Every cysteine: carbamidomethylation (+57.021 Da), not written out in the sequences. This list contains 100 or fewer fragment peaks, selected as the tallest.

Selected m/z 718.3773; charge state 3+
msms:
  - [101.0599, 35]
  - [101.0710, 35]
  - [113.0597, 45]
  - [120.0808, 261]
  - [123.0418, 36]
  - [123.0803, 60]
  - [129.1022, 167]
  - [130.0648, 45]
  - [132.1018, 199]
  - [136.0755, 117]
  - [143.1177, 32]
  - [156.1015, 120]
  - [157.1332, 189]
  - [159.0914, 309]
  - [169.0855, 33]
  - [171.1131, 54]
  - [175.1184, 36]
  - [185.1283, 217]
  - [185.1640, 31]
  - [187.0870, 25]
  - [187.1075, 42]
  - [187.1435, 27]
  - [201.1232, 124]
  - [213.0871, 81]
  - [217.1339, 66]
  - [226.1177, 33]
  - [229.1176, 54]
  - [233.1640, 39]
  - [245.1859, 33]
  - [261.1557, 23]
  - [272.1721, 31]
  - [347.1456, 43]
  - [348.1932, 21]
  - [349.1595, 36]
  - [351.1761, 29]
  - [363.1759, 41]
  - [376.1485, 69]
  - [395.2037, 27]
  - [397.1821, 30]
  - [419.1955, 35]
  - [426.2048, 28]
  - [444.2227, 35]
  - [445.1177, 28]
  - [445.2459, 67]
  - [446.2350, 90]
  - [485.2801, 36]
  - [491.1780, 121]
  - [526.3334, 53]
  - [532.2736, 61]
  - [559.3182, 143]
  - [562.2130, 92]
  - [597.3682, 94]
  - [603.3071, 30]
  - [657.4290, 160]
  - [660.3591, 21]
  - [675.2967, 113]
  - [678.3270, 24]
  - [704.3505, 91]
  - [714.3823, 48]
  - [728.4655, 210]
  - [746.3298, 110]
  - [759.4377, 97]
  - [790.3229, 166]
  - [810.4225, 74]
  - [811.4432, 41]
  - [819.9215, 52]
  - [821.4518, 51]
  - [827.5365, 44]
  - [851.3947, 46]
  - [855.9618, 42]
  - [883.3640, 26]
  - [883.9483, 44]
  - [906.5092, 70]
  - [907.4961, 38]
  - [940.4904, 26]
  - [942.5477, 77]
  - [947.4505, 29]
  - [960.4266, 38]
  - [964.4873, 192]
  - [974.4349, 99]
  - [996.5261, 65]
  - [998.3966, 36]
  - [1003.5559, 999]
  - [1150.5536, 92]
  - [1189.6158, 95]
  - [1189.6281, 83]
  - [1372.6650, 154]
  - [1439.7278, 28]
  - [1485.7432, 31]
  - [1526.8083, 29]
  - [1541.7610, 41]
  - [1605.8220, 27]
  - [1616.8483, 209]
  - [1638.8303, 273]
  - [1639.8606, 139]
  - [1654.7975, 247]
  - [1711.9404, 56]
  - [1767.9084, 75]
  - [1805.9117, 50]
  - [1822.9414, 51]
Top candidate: FKEANNFLWPFK(+72.02)LSSPR
ID confidence: 0.75
Neutral mass: 2152.110 Da
Identified fragments: 1003.56 = y8 | 159.09 = W immonium | 120.08 = F immonium | 964.49 = b8 | 559.32 = y5 | 759.44 = y6 | 1150.55 = b9 | 446.24 = y4 | 1189.63 = y9 | 906.51 = y7 | 445.25 = y7-17^2+ | 851.39 = b7 | 175.12 = y1 | 272.17 = y2 | 947.45 = b8-17 | 426.20 = b7^2+

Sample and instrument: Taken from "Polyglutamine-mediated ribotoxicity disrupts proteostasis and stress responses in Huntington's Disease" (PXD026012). Species listed for the study: Homo sapiens and Mus musculus. The sample: method: HCD, Orbitrap MS/MS peak list (MaxQuant). Digestion: trypsin. Fragment peaks have been charge-reduced to 1+ wherever their charge could be determined.